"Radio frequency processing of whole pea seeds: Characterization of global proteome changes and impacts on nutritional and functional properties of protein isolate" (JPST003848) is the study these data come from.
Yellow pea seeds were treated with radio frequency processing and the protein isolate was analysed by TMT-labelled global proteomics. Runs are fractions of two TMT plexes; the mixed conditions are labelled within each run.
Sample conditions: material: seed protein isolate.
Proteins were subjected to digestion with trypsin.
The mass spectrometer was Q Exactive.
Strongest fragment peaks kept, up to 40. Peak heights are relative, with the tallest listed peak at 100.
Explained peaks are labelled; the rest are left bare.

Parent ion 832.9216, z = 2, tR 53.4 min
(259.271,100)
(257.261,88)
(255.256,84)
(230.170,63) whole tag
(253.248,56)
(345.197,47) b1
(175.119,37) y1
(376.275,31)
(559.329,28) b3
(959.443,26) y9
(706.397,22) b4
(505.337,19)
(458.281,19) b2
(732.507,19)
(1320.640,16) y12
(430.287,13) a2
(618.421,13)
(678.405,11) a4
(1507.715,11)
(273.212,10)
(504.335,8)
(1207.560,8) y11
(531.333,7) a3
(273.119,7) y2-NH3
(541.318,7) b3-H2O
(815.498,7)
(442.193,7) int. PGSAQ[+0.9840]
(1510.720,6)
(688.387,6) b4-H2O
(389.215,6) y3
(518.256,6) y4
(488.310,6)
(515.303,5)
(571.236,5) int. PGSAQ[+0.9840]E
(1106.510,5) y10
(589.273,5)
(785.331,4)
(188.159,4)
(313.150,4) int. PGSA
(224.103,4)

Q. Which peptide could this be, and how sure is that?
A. [+229.1629]-DLTFPGSAQ[+0.9840]EVDR
ID confidence: 95%

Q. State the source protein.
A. Provicilin (P02855, Pisum sativum), residues 227 to 239 (not unique: other genes encoding it, 4).

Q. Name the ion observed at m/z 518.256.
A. m/z 518.256 is labelled y4, which refers to the last 4 residues (EVDR), charge 1+.